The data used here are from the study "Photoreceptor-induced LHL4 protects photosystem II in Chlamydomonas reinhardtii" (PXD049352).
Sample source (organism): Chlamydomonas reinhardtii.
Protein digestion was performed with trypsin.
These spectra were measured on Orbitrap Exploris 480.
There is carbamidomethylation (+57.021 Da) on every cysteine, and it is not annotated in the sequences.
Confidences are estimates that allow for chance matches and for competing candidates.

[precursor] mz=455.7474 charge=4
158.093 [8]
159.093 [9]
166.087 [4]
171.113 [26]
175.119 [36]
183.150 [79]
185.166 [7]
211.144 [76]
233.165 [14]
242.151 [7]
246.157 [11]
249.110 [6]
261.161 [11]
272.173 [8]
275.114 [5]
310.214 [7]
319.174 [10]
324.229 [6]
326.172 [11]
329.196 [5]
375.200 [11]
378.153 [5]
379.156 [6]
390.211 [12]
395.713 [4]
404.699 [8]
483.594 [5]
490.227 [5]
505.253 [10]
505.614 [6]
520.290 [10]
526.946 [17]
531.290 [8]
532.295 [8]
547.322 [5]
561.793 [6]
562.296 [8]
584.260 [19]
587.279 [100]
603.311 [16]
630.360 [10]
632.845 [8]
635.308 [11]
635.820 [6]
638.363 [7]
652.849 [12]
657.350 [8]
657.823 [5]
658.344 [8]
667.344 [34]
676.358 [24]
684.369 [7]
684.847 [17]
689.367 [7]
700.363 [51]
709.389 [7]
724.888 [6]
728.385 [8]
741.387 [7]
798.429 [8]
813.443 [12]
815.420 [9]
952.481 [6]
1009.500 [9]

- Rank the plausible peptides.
  LGAPLVM[Oxidation]IGHSAHFTPR - 99%

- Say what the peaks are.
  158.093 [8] y1-NH3
159.093 [9] none
166.087 [4] none
171.113 [26] b2
175.119 [36] y1
183.150 [79] none
185.166 [7] none
211.144 [76] none
233.165 [14] none
242.151 [7] b3
246.157 [11] none
249.110 [6] none
261.161 [11] none
272.173 [8] y2
275.114 [5] none
310.214 [7] int. PLV
319.174 [10] none
324.229 [6] none
326.172 [11] none
329.196 [5] none
375.200 [11] none
378.153 [5] none
379.156 [6] none
390.211 [12] none
395.713 [4] none
404.699 [8] none
483.594 [5] none
490.227 [5] none
505.253 [10] y9^2
505.614 [6] none
520.290 [10] y4
526.946 [17] y14^3
531.290 [8] none
532.295 [8] none
547.322 [5] none
561.793 [6] y10^2
562.296 [8] y10^2 M+1
584.260 [19] none
587.279 [100] none
603.311 [16] y11-CH4SO^2
630.360 [10] none
632.845 [8] none
635.308 [11] y11^2
635.820 [6] none
638.363 [7] none
652.849 [12] y12-CH4SO^2
657.350 [8] y5
657.823 [5] none
658.344 [8] none
667.344 [34] none
676.358 [24] none
684.369 [7] none
684.847 [17] y12^2
689.367 [7] none
700.363 [51] none
709.389 [7] y13-CH4SO^2
724.888 [6] none
728.385 [8] y6
741.387 [7] y13^2
798.429 [8] none
813.443 [12] none
815.420 [9] y7
952.481 [6] y8
1009.500 [9] y9

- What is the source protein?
  AB hydrolase-1 domain-containing protein (CHLRE_11g481250v5, A0A2K3D8Q3), residues 315 to 331.